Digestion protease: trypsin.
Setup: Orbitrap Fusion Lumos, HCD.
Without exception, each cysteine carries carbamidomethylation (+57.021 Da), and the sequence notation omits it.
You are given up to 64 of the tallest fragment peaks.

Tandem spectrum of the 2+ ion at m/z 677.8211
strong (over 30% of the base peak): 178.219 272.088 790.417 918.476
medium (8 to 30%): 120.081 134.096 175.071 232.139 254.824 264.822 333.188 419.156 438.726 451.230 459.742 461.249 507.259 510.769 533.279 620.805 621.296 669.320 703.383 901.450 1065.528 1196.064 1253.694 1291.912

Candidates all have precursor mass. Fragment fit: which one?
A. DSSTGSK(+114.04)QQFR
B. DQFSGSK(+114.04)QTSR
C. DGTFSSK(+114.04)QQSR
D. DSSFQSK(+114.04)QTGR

The peptide is DSSFQSK(+114.04)QTGR (D).

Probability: 99%
What each peak is: 790.417 -> y6+, 918.476 -> y7+, 272.088 -> b3-H2O+, 461.249 -> y4+, 232.139 -> y2+, 703.383 -> y5+, 333.188 -> y3+, 451.230 -> y7-NH3++, 901.450 -> y7-NH3+, 459.742 -> y7++, 533.279 -> y8++, 419.156 -> b4-H2O+, 175.071 -> a2+, 120.081 -> imm F